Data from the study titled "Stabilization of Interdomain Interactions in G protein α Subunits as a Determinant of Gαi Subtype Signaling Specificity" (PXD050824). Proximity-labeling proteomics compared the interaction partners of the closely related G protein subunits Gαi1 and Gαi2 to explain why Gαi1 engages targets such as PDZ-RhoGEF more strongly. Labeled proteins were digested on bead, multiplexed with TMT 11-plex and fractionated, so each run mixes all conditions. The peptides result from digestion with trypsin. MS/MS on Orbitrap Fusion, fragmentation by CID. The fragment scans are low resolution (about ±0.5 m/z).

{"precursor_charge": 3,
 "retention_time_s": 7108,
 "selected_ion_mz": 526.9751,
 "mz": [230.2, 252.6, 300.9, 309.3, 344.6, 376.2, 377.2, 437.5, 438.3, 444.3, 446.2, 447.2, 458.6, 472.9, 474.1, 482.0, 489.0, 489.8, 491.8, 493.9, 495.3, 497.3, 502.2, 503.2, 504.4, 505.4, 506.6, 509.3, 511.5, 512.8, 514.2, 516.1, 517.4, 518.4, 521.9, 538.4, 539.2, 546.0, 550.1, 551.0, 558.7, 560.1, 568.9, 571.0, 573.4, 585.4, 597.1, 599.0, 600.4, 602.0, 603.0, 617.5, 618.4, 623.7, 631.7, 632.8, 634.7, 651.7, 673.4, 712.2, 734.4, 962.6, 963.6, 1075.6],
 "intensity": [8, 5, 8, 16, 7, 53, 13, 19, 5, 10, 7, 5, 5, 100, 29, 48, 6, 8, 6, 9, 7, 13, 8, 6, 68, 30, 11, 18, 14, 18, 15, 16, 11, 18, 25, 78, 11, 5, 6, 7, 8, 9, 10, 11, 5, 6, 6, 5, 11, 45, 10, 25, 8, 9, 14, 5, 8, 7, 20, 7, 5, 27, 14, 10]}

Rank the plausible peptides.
{"[TMT6plex]-IMAQMSALQK[TMT6plex]": "high, 99%"}

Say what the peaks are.
309.3 = y3^2+, 376.2 = y1, 377.2 = y1 M+1, 437.5 = b6-H2O^2+, 472.9 = b7-H2O^2+, 482.0 = b7^2+, 504.4 = y2, 505.4 = y2 M+1, 517.4 = a3, 538.4 = b8^2+, 600.4 = y3-NH3, 617.5 = y3, 618.4 = y3 M+1, 673.4 = b4, 962.6 = b7, 963.6 = b7 M+1, 1075.6 = b8

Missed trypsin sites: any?
None.